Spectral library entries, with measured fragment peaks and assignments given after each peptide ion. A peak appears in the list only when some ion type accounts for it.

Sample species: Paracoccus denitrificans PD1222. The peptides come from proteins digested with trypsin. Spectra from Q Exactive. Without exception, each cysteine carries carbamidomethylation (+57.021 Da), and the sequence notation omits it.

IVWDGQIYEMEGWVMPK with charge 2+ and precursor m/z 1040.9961
- 147.113	14 <y1>
- 159.092	100 <immonium W>
- 185.165	55 <a2>
- 186.088	11 <int. GQ>
- 213.160	39 <b2>
- 226.155	13 <y2-H2O>
- 244.166	84 <y2>
- 286.158	8 <int. VW>
- 299.172	9 <int. GQI>
- 301.115	15 <int. DGQ>
- 302.114	23 <int. WD>
- 359.137	12 <int. WDG>
- 375.207	44 <y3>
- 399.240	7 <b3>
- 414.199	15 <int. DGQI>
- 474.275	15 <y4>
- 487.194	24 <int. WDGQ>
- 514.268	10 <b4>
- 699.347	20 <b6>
- 717.377	24 <y6>
- 812.431	9 <b7>
- 846.419	14 <y7>
- 977.458	22 <y8>
- 1106.501	27 <y9>
- 1269.566	65 <y10>
- 1382.653	30 <y11>
- 1567.733	18 <y13>
- 1682.756	18 <y14>
- 1868.843	10 <y15>
Confidence: 99%

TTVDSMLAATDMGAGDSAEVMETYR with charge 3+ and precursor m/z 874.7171
- 185.093	14 <b2-H2O>
- 203.102	29 <b2>
- 338.183	30 <y2>
- 439.232	39 <y3>
- 568.272	40 <y4>
- 699.313	100 <y5>
- 798.381	75 <y6>
- 872.429	15 <b9-H2O>
- 927.421	91 <y7>
- 998.463	44 <y8>
- 1085.497	64 <y9>
- 1200.536	18 <y10>
- 1257.553	80 <y11>
- 1385.605	55 <y13>
Confidence: 99%

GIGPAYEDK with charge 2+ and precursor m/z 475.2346
- 70.066	13 <immonium P>
- 84.081	5 <immonium K-NH3>
- 86.097	38 <immonium L/I>
- 127.087	18 <int. GP-CO>
- 129.102	12 <y1-H2O>
- 136.076	44 <immonium Y>
- 143.118	100 <a2>
- 147.113	9 <y1>
- 155.082	14 <int. GP>
- 171.113	27 <b2>
- 226.119	8 <int. GPA>
- 228.134	7 <b3>
- 262.140	10 <y2>
- 361.671	16 <y6++>
- 373.173	5 <y3-H2O>
- 390.183	6 <y7++>
- 391.185	7 <y3>
- 466.234	4 <prec-H2O++>
- 554.247	11 <y4>
- 625.284	16 <y5>
- 722.337	6 <y6>
- 779.357	26 <y7>
Confidence: 99%